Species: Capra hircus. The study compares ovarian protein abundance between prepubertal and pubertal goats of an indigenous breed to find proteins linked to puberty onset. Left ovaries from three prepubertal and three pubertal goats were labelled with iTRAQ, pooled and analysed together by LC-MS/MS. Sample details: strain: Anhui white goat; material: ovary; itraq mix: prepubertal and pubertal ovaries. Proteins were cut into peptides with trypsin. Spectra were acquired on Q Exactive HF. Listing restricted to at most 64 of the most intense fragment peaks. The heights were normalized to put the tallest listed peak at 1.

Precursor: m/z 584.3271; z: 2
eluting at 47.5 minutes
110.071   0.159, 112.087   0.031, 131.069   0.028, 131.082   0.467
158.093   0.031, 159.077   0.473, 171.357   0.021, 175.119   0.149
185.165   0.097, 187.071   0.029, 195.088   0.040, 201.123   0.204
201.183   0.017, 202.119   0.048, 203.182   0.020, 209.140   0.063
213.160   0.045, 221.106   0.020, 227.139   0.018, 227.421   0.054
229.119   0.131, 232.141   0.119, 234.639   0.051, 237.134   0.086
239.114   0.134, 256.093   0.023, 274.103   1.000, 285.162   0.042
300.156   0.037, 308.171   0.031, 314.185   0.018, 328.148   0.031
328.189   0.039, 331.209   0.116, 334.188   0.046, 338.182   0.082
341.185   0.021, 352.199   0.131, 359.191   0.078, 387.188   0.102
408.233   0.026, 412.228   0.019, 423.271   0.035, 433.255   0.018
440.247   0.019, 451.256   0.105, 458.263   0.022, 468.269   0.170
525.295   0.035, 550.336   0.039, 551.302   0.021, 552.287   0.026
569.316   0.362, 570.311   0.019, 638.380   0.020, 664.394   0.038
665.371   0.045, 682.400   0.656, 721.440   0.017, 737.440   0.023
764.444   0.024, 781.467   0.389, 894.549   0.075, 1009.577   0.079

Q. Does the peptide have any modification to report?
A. No modification to report.

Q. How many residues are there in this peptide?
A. The peptide has 11 residues.

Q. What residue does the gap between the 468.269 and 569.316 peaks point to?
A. Peak-to-peak difference 101.047; matches threonine (T), residue mass 101.048.

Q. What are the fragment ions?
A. 175.12 is y1; 232.14 is y2; 331.21 is y3; 468.27 is y4; 569.32 is y5; 285.16 is y5++; 682.40 is y6; 781.47 is y7; 894.55 is y8; 1009.58 is y9; 159.08 is b2; 274.10 is b3; 387.19 is b4; 158.09 is y1-NH3; 314.19 is y3-NH3; 551.30 is y5-H2O; 552.29 is y5-NH3; 664.39 is y6-H2O; 665.37 is y6-NH3; 764.44 is y7-NH3; 256.09 is b3-H2O; 131.08 is a2; 359.19 is a4; 185.17 is internal-LV-CO; 187.07 is internal-AD; 201.12 is internal-DL-CO; 209.14 is internal-HV-CO; 213.16 is internal-LV; 229.12 is internal-DL; 237.13 is internal-HV; 239.11 is internal-TH; 300.16 is internal-ADL; 328.19 is internal-DLV; 334.19 is internal-LTH-H2O; 338.18 is internal-THV; 352.20 is internal-LTH; 110.07 is imm(H); 112.09 is imm(R-NH3)

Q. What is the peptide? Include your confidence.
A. SADLVLTHVGR
Reliability: confident
Alternatives: none close

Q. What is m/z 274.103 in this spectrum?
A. At m/z 274.103: b3, corresponding to the first 3 residues (SAD), charge 1+.

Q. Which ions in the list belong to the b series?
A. b2, b3 and b4.

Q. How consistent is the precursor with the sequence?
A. Computed m/z 584.3277, giving -1.0 ppm error.

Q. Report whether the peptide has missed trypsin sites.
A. Count: 0.